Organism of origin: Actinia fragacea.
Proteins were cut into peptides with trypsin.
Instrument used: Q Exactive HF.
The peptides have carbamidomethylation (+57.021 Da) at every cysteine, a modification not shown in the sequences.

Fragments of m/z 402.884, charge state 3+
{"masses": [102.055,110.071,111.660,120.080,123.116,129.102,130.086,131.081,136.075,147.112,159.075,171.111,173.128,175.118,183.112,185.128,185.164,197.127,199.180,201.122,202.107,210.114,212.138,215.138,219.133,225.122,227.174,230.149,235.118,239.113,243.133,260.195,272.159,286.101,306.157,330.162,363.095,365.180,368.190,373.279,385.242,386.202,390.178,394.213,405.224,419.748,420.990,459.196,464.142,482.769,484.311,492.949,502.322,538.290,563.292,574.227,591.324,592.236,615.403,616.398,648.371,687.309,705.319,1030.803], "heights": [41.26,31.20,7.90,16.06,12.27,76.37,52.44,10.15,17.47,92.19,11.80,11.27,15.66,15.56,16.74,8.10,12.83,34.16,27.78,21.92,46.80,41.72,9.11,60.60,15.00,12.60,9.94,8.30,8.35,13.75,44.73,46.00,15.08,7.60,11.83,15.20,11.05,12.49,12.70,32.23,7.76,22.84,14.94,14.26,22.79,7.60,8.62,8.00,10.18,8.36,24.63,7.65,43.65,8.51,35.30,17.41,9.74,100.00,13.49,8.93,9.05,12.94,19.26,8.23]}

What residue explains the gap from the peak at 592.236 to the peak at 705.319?
The residue mass of leucine or isoleucine (L/I) is 113.084, which matches the gap of 113.083.

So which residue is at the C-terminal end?
Lysine, written K.

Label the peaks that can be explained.
147.112: y1; 260.195: y2; 373.279: y3; 502.322: y4; 615.403: y5; 230.149: b2; 390.178: b3; 592.236: b5; 705.319: b6; 129.102: y1-H2O; 130.086: y1-NH3; 484.311: y4-H2O; 212.138: b2-H2O; 459.196: b4-H2O; 574.227: b5-H2O; 687.309: b6-H2O; 363.095: CSD internal; 464.142: TCSD internal; 102.055: imm E

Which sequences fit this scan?
  KTCSDLEIIK	firm, 99%

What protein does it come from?
Myosin heavy chain, striated muscle-like isoform X1 (LOC116299520, A0A6P8IE54, Actinia tenebrosa), residues 1258 to 1267.